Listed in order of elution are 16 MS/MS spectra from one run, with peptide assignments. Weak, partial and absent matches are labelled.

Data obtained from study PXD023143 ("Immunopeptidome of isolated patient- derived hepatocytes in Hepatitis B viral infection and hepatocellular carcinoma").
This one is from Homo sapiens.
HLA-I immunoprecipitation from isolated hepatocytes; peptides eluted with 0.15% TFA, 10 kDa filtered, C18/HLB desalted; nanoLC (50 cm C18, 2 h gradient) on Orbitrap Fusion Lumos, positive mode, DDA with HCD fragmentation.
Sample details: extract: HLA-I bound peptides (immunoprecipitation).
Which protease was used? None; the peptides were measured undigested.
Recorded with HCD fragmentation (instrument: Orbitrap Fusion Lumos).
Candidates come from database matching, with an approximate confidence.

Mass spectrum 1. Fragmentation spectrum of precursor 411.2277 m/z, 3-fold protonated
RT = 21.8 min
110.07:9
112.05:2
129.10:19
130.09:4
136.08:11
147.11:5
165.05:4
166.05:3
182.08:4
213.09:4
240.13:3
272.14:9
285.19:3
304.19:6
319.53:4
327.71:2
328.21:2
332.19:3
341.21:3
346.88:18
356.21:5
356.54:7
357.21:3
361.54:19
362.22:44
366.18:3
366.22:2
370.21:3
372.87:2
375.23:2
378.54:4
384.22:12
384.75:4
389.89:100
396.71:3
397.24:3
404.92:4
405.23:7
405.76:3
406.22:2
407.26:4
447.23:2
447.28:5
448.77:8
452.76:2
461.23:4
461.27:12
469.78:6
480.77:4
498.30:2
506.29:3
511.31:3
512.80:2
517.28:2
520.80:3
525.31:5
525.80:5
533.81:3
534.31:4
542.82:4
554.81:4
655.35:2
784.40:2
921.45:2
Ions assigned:
166.05	y1 +M[+15.9949]
480.77	y7++
272.14	b2 +RD
498.30	b4 +IL
327.71	b5++ +R
405.76	b6++ +R
469.78	b7++ +Q
533.81	b8++ +Q
448.77	y7-CH4SO++
397.24	b6-NH3++
461.27	b7-NH3++
525.31	b8-NH3++
389.89	parent-CH4SO+++
405.23	parent-H2O+++
Interpretation: RDILRRQQM[+15.9949] (0.90)
Precursor mass error: -0.2 ppm
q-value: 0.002
Order not fixed by the main ion series: R1-D2

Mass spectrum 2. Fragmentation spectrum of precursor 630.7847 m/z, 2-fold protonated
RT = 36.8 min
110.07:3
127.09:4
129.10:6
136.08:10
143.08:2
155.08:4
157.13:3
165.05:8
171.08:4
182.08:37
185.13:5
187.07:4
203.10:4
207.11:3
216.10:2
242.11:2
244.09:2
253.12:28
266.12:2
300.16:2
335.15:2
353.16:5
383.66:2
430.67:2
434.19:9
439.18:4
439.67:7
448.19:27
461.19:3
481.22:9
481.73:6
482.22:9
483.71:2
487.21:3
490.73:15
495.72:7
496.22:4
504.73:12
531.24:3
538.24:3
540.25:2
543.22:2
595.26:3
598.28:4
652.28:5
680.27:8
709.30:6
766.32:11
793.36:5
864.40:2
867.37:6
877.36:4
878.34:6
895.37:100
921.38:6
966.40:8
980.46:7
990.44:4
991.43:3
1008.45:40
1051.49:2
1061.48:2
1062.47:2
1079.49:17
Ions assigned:
182.08	y1 +Y
253.12	y2 +A
216.10	b2 +SQ
353.16	b3 +H
481.22	b4 +Q
538.24	b5 +G
595.26	b6 +G
652.28	b7 +G
709.30	b8 +G
766.32	b9 +G
383.66	b9++
895.37	b10 +E
448.19	b10++
1008.45	b11 +L
504.73	b11++
1079.49	b12 +A
540.25	b12++
335.15	b3-H2O
877.36	b10-H2O
878.34	b10-NH3
439.18	b10-H2O++
439.67	b10-NH3++
990.44	b11-H2O
991.43	b11-NH3
495.72	b11-H2O++
496.22	b11-NH3++
1061.48	b12-H2O
1062.47	b12-NH3
531.24	b12-H2O++
867.37	a10
980.46	a11
1051.49	a12
157.13	internal LA-CO
185.13	internal LA
187.07	internal GE
244.09	internal GGE
266.12	internal QH
300.16	internal GEL
110.07	immonium H
136.08	immonium Y
Interpretation: SQHQGGGGGELAY (0.99)
Precursor mass error: +1.4 ppm
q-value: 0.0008
Order not fixed by the main ion series: S1-Q2

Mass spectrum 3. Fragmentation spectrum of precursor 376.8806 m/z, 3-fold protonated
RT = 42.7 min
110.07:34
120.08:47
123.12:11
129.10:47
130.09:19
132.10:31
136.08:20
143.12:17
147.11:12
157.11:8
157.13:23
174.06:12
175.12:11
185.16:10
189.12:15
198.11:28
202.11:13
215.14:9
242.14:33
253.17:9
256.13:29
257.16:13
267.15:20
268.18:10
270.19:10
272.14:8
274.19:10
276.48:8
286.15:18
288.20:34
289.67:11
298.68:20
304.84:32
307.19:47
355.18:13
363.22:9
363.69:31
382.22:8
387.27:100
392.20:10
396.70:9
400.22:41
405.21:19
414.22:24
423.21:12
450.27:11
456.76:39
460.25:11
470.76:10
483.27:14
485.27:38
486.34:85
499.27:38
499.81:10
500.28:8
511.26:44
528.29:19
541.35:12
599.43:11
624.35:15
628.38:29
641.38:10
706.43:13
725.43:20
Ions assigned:
132.10	y1 +L
189.12	y2 +G
706.43	y6
286.15	b2 +RE
423.21	b3 +H
363.69	b5++ +FR
414.22	b6++ +T
470.76	b7++ +I
499.27	b8++ +G
541.35	y5-H2O
355.18	b5-NH3++
405.21	b6-H2O++
110.07	immonium H
120.08	immonium F
Interpretation: REHFRTIGL (0.99)
Precursor mass error: -0.0 ppm
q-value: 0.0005
Order not fixed by the main ion series: R1-E2, F4-R5

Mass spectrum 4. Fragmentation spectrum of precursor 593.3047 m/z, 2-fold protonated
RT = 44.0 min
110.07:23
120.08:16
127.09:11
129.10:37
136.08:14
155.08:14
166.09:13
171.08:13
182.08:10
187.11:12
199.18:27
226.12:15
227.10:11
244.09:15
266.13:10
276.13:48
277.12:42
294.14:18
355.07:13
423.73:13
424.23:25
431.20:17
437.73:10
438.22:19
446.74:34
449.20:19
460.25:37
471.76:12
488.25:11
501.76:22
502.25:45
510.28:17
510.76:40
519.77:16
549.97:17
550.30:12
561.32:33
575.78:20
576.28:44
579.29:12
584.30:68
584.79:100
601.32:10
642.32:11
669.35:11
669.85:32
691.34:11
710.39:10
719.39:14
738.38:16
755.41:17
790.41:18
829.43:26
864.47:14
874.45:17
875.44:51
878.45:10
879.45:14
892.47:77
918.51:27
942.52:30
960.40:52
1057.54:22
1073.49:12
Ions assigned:
166.09	y1 +F
294.14	y2 +Q
431.20	y3 +H
829.43	y6 +ERI
942.52	y7 +I
471.76	y7++
1057.54	y8 +D
244.09	b2 +QD
642.32	b5 +IER
755.41	b6 +I
892.47	b7 +H
446.74	b7++
510.76	b8++ +Q
276.13	y2-H2O
277.12	y2-NH3
738.38	b6-NH3
874.45	b7-H2O
875.44	b7-NH3
437.73	b7-H2O++
438.22	b7-NH3++
501.76	b8-H2O++
502.25	b8-NH3++
864.47	a7
584.30	parent-H2O++
584.79	parent-NH3++
266.13	internal HQ
110.07	immonium H
120.08	immonium F
Interpretation: QDIERIHQF (0.99)
Precursor mass error: +0.9 ppm
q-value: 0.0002
Order not fixed by the main ion series: E4-R5

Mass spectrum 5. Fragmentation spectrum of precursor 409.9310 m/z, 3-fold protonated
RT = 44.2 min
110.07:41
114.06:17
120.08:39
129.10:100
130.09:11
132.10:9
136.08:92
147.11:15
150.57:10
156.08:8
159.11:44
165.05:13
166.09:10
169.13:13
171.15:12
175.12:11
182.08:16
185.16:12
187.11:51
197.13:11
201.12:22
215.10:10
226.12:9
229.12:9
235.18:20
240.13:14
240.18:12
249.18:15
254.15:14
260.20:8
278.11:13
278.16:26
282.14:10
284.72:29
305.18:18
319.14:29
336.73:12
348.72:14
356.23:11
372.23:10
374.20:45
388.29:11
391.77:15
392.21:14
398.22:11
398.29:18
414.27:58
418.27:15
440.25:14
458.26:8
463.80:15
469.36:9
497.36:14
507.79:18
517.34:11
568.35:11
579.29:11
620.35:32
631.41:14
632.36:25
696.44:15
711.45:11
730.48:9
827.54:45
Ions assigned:
147.11	y1 +K
305.18	y3 +GT
418.27	y4 +I
517.34	y5 +V
632.36	y6 +D
398.29	b3 +RLK
497.36	b4 +V
249.18	b4++
711.45	b6 +VD
356.23	b6++
129.10	y1-H2O
130.09	y1-NH3
201.12	y4-NH3++
240.18	b4-H2O++
469.36	a4
Interpretation: RLKVVDVIGTK (0.99)
Precursor mass error: +0.1 ppm
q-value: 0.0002
Order not fixed by the main ion series: R1-K3, G9-T10

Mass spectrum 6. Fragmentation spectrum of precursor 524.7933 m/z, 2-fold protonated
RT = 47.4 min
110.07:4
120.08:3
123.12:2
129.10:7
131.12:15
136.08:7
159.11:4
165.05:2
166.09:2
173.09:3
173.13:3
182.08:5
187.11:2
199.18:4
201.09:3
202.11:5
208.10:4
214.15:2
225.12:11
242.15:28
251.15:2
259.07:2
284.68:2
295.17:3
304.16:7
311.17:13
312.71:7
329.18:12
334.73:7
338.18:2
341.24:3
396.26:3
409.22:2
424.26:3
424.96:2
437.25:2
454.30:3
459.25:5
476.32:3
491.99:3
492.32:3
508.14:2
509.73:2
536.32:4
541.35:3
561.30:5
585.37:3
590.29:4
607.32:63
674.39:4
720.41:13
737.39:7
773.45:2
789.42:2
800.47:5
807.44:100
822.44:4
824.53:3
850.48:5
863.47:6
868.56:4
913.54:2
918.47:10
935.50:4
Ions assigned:
182.08	y1 +Y
409.22	y3 +RA
607.32	y5 +PT
304.16	y5++
720.41	y6 +L
807.44	y7 +S
935.50	y8 +Q
242.15	b2 +LQ
329.18	b3 +S
590.29	y5-NH3
789.42	y7-H2O
918.47	y8-NH3
459.25	y8-H2O++
225.12	b2-NH3
311.17	b3-H2O
424.26	b4-H2O
850.48	b8-NH3
214.15	a2
136.08	immonium Y
Interpretation: LQSLPTRAY (0.99)
Precursor mass error: +0.7 ppm
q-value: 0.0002
Order not fixed by the main ion series: P5-T6, R7-A8

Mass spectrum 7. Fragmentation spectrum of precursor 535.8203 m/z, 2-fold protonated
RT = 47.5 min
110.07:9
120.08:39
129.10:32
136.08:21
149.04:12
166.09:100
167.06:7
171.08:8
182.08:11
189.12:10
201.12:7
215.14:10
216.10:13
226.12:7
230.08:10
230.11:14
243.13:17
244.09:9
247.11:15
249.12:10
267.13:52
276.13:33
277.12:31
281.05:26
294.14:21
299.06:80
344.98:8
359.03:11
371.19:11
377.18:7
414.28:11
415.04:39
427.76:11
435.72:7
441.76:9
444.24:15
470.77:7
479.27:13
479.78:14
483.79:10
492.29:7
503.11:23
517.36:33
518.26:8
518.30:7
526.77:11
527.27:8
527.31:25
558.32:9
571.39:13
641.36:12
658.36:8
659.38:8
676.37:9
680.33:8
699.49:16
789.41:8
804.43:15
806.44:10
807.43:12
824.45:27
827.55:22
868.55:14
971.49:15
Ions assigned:
189.12	y2 +GL
571.39	y5 +RIL
699.49	y6 +K
827.55	y7 +Q
414.28	y7++
244.09	b2 +NE
441.76	b7++
216.10	a2
527.31	parent-NH3++
Interpretation: NEQKRILGL (0.90)
Precursor mass error: +1.5 ppm
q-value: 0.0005
Order not fixed by the main ion series: N1-E2, R5-L7, G8-L9
Probably co-isolated: VM[+15.9949]KSLTQTF (2+, m/z 535.78): y1 166.09, b2 247.11, y2 267.13, b6 676.37, b7 804.43, y7 824.45, y8 971.49

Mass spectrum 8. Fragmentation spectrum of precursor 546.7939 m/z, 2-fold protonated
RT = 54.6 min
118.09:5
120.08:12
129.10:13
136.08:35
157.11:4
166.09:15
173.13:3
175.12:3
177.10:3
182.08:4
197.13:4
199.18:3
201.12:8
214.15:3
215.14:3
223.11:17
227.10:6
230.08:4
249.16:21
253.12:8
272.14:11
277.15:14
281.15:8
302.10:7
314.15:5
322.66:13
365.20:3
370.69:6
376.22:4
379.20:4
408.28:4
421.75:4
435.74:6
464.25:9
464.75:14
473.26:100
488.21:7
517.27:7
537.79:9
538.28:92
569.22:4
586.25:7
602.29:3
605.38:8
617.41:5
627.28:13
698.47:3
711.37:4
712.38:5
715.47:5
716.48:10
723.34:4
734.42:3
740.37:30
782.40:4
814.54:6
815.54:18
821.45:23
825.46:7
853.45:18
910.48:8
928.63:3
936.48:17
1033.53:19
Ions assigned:
166.09	y1 +F
223.11	y2 +G
605.38	y5 +RLI
734.42	y6 +E
821.45	y7 +S
936.48	y8 +D
272.14	b2 +RD
488.21	b4 +SE
322.66	b5++ +R
379.20	b6++ +L
435.74	b7++ +I
464.25	b8++ +G
627.28	b5-NH3
314.15	b5-NH3++
740.37	b6-NH3
370.69	b6-NH3++
853.45	b7-NH3
910.48	b8-NH3
537.79	parent-H2O++
538.28	parent-NH3++
120.08	immonium F
Interpretation: RDSERLIGF (0.99)
Precursor mass error: +0.8 ppm
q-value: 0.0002
Order not fixed by the main ion series: none

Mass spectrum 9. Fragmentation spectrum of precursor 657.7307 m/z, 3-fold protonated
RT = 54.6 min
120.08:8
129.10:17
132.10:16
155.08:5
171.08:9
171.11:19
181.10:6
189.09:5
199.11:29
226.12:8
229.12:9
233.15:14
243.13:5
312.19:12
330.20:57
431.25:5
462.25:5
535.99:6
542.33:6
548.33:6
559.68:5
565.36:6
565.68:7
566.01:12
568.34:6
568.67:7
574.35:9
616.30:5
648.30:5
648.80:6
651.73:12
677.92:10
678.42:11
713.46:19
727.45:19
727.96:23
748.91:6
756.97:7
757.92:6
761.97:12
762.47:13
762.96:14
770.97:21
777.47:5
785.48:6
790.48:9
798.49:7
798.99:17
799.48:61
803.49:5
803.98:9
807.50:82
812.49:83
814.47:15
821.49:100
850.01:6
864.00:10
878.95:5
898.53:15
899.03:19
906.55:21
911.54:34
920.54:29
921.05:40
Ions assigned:
132.10	y1 +L
233.15	y2 +T
330.20	y3 +P
431.25	y4 +T
565.36	b9++
677.92	b11++ +PQ
727.45	b12++ +V
770.97	b13++ +S
821.49	b14++ +T
920.54	b16++ +PT
312.19	y3-H2O
814.47	y14-H2O++
864.00	y15-H2O++
761.97	b13-H2O++
812.49	b14-H2O++
911.54	b16-H2O++
651.73	parent-H2O+++
171.08	internal ST-H2O
171.11	internal TP-CO
181.10	internal TP-H2O
189.09	internal ST
199.11	internal TP
226.12	internal PQ
678.42	b11++ 13C
727.96	b12++ 13C
762.47	b13-H2O++ 13C
921.05	b16++ 13C
Interpretation: LIVRYTRKVPQVSTPTL (0.90)
Precursor mass error: +1.3 ppm
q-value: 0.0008
Order not fixed by the main ion series: L1-V9, P10-Q11

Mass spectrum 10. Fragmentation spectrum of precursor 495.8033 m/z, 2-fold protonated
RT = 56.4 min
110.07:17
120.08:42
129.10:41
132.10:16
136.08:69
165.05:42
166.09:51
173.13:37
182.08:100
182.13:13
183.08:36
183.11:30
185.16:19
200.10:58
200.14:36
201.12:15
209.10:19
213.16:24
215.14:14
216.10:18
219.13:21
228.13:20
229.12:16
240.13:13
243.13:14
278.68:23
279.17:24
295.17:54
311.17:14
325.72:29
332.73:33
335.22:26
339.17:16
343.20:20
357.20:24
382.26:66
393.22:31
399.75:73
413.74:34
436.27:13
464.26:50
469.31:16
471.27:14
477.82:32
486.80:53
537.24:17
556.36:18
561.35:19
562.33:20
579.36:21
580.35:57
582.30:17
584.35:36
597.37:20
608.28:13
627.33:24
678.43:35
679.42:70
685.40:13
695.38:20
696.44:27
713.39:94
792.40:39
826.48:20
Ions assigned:
182.08	y1 +Y
295.17	y2 +L
228.13	b2 +QV
597.37	b5 +QKI
696.44	b6 +V
339.17	b3-NH3
579.36	b5-H2O
580.35	b5-NH3
678.43	b6-H2O
679.42	b6-NH3
200.14	a2
486.80	parent-H2O++
469.31	internal VQKI
136.08	immonium Y
Interpretation: QVQKIVLY (0.99)
Precursor mass error: +1.1 ppm
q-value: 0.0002
Order not fixed by the main ion series: Q1-V2, Q3-I5

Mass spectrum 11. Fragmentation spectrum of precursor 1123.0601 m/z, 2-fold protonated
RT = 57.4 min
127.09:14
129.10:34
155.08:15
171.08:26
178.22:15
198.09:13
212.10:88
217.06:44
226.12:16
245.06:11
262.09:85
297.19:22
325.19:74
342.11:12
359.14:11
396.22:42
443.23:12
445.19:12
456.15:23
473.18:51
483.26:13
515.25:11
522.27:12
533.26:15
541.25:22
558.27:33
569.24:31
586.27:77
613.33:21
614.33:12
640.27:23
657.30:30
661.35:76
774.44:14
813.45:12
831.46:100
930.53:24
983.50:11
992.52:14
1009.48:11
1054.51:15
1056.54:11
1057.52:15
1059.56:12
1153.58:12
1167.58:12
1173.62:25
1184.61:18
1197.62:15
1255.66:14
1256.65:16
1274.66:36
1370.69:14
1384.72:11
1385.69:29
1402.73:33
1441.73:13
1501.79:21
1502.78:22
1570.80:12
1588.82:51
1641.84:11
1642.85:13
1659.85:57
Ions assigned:
533.26	y5
661.35	y6 +K
774.44	y7 +L
831.46	y8 +G
930.53	y9 +V
1059.56	y10 +E
1173.62	y11 +N
1274.66	y12 +T
1402.73	y13 +Q
1501.79	y14 +V
1588.82	y15 +S
1659.85	y16 +A
992.52	y19++ +PNI
262.09	b2 +M[+15.9949]N
359.14	b3 +P
473.18	b4 +N
586.27	b5 +I
657.30	b6 +A
515.25	y5-H2O
813.45	y8-H2O
1256.65	y12-H2O
1384.72	y13-H2O
1385.69	y13-NH3
1570.80	y15-H2O
1641.84	y16-H2O
198.09	b2-CH4SO
245.06	b2-NH3
342.11	b3-NH3
456.15	b4-NH3
522.27	b5-CH4SO
569.24	b5-NH3
640.27	b6-NH3
445.19	a4
558.27	a5
212.10	internal NP
325.19	internal PNI
396.22	internal PNIA
443.23	internal VQTN
483.26	internal PNIAS
1502.78	y14 13C
1642.85	y16-H2O 13C
Interpretation: M[+15.9949]NPNIASVQTNEVGLKQADTV (0.99)
Precursor mass error: +0.0 ppm
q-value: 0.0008
Order not fixed by the main ion series: M1-N2, Q17-V21

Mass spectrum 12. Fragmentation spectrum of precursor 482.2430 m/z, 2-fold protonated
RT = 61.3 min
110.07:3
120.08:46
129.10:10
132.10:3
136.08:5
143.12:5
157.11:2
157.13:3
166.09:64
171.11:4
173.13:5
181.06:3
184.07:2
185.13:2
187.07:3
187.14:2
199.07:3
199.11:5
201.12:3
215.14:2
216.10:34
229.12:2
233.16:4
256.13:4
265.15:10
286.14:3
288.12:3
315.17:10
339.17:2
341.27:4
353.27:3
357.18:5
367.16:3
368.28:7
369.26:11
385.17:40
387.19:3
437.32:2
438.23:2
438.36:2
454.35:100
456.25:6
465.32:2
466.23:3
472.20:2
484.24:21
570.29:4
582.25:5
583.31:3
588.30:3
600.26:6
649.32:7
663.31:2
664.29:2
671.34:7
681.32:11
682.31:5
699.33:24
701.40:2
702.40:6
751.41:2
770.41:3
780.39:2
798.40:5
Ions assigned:
166.09	y1 +F
265.15	y2 +V
649.32	y6
216.10	b2 +SQ
315.17	b3 +V
570.29	b6 +PTG
699.33	b7 +E
798.40	b8 +V
199.07	b2-NH3
681.32	b7-H2O
780.39	b8-H2O
671.34	a7
770.41	a8
171.11	internal PT-CO
187.07	internal GE
199.11	internal PT
201.12	internal EV-CO
229.12	internal EV
256.13	internal PTG
286.14	internal GEV
288.12	internal TGE
385.17	internal PTGE
387.19	internal TGEV
484.24	internal PTGEV
120.08	immonium F
Interpretation: SQVPTGEVF (0.99)
Precursor mass error: +0.6 ppm
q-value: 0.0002
Order not fixed by the main ion series: S1-Q2, P4-G6

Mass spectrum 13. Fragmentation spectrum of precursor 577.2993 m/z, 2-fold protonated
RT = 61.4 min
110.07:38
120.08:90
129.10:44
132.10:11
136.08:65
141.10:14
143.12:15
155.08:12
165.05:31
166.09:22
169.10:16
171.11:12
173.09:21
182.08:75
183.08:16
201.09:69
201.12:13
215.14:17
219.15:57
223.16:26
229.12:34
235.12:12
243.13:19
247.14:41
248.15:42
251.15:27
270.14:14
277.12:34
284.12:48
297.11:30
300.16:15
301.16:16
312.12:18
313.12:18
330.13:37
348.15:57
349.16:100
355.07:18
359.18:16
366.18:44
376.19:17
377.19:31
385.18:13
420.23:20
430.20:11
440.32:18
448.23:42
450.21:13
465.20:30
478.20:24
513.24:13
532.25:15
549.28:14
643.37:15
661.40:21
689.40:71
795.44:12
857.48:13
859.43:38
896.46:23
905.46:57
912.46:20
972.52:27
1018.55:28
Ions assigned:
182.08	y1 +Y
297.11	y2 +D
465.20	y4 +PA
229.12	b2 +LD
366.18	b3 +H
689.40	b6 +PII
857.48	b8 +PA
972.52	b9 +D
201.12	a2
661.40	a6
284.12	internal PAD
110.07	immonium H
136.08	immonium Y
Interpretation: LDHPIIPADY (0.99)
Precursor mass error: +2.2 ppm
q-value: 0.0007
Order not fixed by the main ion series: L1-D2, P4-I6, P7-A8

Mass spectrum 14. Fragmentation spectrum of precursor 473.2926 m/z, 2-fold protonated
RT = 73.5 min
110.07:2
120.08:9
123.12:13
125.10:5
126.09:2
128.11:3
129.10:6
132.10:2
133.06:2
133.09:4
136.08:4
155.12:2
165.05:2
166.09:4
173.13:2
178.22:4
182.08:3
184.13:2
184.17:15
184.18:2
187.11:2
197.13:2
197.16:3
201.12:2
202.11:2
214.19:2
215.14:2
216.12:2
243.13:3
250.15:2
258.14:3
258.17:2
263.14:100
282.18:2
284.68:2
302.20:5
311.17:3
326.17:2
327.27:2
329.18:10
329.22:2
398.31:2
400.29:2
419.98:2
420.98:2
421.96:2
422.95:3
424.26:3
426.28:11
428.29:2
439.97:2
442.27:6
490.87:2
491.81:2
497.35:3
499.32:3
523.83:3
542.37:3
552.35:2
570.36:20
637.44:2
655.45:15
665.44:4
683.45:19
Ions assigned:
166.09	y1 +F
263.14	y2 +P
329.22	b3 +KIS
428.29	b4 +V
499.32	b5 +A
570.36	b6 +A
683.45	b7 +I
552.35	b6-H2O
665.44	b7-H2O
214.19	a2
400.29	a4
542.37	a6
655.45	a7
173.13	internal IS-CO
187.11	internal SV
201.12	internal IS
258.14	internal SVA
282.18	internal AIP
329.18	internal SVAA
120.08	immonium F
Interpretation: KISVAAIPF (0.75) or KVTLQIPF (0.20)
More than one peptide fits the precursor and some of the fragments.

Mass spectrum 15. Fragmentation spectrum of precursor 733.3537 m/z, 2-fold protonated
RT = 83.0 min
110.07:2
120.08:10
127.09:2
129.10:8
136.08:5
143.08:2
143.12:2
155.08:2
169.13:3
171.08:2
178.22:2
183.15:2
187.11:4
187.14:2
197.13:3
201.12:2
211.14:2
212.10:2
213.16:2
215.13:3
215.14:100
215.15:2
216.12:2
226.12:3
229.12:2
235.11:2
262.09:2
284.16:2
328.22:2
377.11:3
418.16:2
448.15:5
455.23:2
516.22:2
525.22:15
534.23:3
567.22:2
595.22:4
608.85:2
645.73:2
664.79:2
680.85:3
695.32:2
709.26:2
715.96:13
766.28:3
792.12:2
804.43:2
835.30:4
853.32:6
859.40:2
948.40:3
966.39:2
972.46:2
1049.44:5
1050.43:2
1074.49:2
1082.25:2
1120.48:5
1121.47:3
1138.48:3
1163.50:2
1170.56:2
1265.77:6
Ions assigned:
215.14	y2 +PV
328.22	y3 +L
262.09	b2 +M[+15.9949]N
377.11	b3 +D
448.15	b4 +A
595.22	b5 +F
709.26	b7 +GG
766.28	b8 +G
853.32	b9 +S
966.39	b10 +L
1138.48	b12 +TA
197.13	y2-H2O
835.30	b9-H2O
948.40	b10-H2O
1049.44	b11-H2O
1050.43	b11-NH3
1074.49	b12-CH4SO
1120.48	b12-H2O
1121.47	b12-NH3
567.22	a5
183.15	internal LP-CO
201.12	internal SL
211.14	internal LP
120.08	immonium F
Interpretation: M[+15.9949]NDAFGGGSLTALPV (0.99)
Precursor mass error: +0.7 ppm
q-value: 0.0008
Order not fixed by the main ion series: M1-N2, T11-A12, P14-V15

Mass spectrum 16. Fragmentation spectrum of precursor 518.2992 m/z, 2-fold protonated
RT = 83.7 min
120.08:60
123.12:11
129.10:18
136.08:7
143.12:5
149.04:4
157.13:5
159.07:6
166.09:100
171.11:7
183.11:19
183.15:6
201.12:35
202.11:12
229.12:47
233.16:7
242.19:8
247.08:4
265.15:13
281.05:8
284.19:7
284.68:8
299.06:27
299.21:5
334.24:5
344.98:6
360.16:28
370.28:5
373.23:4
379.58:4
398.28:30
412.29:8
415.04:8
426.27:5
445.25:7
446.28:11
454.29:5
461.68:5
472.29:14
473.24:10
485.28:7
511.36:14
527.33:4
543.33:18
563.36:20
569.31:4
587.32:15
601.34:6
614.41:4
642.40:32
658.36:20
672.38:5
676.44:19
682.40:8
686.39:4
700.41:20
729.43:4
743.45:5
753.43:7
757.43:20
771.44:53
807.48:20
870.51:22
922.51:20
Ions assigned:
166.09	y1 +F
265.15	y2 +V
563.36	y5 +KVA
676.44	y6 +L
807.48	y7 +M
922.51	y8 +D
229.12	b2 +LD
360.16	b3 +M
473.24	b4 +L
601.34	b5 +K
700.41	b6 +V
771.44	b7 +A
870.51	b8 +V
682.40	b6-H2O
753.43	b7-H2O
201.12	a2
445.25	a4
743.45	a7
143.12	internal VA-CO
171.11	internal VA
242.19	internal LK
247.08	internal DM
299.21	internal KVA
373.23	internal MLK
398.28	internal KVAV
412.29	internal LKVA
472.29	internal MLKV
120.08	immonium F
Interpretation: LDMLKVAVF (0.99)
Precursor mass error: +0.4 ppm
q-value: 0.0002
Order not fixed by the main ion series: none